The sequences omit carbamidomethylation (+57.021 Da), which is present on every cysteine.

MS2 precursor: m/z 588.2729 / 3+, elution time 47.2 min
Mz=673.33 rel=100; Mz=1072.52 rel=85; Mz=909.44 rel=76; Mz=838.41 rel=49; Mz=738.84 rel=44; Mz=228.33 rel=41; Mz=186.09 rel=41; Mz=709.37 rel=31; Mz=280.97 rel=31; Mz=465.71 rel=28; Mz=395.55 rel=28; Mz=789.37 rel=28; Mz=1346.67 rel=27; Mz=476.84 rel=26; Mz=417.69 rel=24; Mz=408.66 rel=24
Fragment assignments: 709.37 (y6), 838.41 (y7 +E), 909.44 (y8 +A), 1072.52 (y9 +Y), 673.33 (y12 2+ +SSV), 738.84 (y13 2+ +M), 789.37 (y14 2+ +T), 186.09 (b2 +AN)
Leading candidate: ANTMSSVYAESFRGDK
Confidence in the match: 90%
Other possibilities: none in contention
Modifications: none | Precursor mass error: -1.3 ppm | Backbone bonds with an ion: 7 of 15 | Taxon: Mus musculus

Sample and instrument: Organism: Mus musculus. Sample conditions: material: platelet lysate; extract: HILIC glycopeptide enrichment of tryptic peptides. Digestion was done with trypsin. Which instrument and fragmentation? Orbitrap Exploris 480 and HCD.